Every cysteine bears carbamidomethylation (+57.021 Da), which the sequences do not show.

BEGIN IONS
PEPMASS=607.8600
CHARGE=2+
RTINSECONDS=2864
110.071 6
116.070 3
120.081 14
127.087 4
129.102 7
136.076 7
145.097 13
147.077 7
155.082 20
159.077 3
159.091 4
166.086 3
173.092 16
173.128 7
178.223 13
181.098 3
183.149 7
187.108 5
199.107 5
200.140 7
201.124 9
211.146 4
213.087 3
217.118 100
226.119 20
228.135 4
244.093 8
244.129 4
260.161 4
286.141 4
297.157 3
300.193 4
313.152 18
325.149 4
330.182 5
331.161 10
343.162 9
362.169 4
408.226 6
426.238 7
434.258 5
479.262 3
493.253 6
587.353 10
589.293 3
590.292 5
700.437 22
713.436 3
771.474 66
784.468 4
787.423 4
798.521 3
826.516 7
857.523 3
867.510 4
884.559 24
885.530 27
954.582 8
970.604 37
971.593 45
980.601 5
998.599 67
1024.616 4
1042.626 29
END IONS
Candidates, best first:
  ATASIALRTLPT, probability 0.99
Theoretical neutral mass: 1213.7030 Da | Precursor error: +2.0 ppm | Intensity explained: 72% | Cleavages seen: 8 of 11 | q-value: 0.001 | Observed mass: 1213.705 Da | Order taken from the database: A1-T2, T9-L10, P11-T12
Assignments: 217.118 [y2]; 587.353 [y5]; 700.437 [y6]; 771.474 [y7]; 884.559 [y8]; 971.593 [y9]; 1042.626 [y10]; 173.092 [b2]; 244.129 [b3]; 331.161 [b4]; 784.468 [b8]; 998.599 [b10]; 199.107 [y2-H2O]; 1024.616 [y10-H2O]; 155.082 [b2-H2O]; 226.119 [b3-H2O]; 313.152 [b4-H2O]; 426.238 [b5-H2O]; 867.510 [b9-H2O]; 434.258 [b9-H2O^2+]; 980.601 [b10-H2O]; 145.097 [a2]; 970.604 [a10]; 159.077 [int. AS]; 173.128 [int. SI-CO]; 183.149 [int. LP-CO]; 201.124 [int. SI]; 211.146 [int. LP]

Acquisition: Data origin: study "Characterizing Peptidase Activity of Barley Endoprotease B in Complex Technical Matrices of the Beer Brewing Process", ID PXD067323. The study covers Hordeum vulgare subsp. vulgare and Komagataella phaffii. The study characterises the cleavage specificity of recombinant barley endoprotease B, secreted by Komagataella phaffii, in four brewing matrices (raw barley, malt, wort and beer). Matrix extracts were incubated in triplicate with the enzyme or with water as a reference. Released peptides were analysed by peptidomics to derive cleavage motifs and gluten peptide hydrolysis. Protease digestion: not performed. Data were collected with HCD fragmentation on Orbitrap Fusion Lumos.